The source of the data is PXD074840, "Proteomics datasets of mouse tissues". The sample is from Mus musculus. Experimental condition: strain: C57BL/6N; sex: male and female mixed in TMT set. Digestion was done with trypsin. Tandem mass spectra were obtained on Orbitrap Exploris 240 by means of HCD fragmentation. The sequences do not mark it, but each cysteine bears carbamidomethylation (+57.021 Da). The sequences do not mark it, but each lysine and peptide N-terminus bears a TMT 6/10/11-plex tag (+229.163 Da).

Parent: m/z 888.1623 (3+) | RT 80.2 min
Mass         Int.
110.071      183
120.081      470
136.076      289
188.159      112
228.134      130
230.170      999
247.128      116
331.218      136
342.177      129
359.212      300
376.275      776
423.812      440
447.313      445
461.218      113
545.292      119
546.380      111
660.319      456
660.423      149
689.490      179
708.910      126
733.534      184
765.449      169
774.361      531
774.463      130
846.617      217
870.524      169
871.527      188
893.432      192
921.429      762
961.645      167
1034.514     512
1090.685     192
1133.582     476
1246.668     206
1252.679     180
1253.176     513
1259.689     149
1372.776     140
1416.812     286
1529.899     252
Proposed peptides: {"EWDNFLVLYYEDIKK": 0.75, "EWDNFLVLYYEDLKK": 0.25}
Fragment assignments under the best match: 230.17 is intact tag; 376.28 is y1; 921.43 is b5; 774.36 is b4; 1034.51 is b6; 1133.58 is b7; 120.08 is immonium F; 660.32 is b3; 423.81 is y3(2+); 359.21 is b1; 136.08 is immonium Y; 1416.81 is y7; 1529.90 is y8; 846.62 is y3; 1246.67 is b8; 893.43 is a5; 1090.69 is y5; 871.53 is y10(2+); 733.53 is y2; 765.45 is y8(2+); 961.65 is y4; 331.22 is a1; 708.91 is y7(2+); 545.29 is b2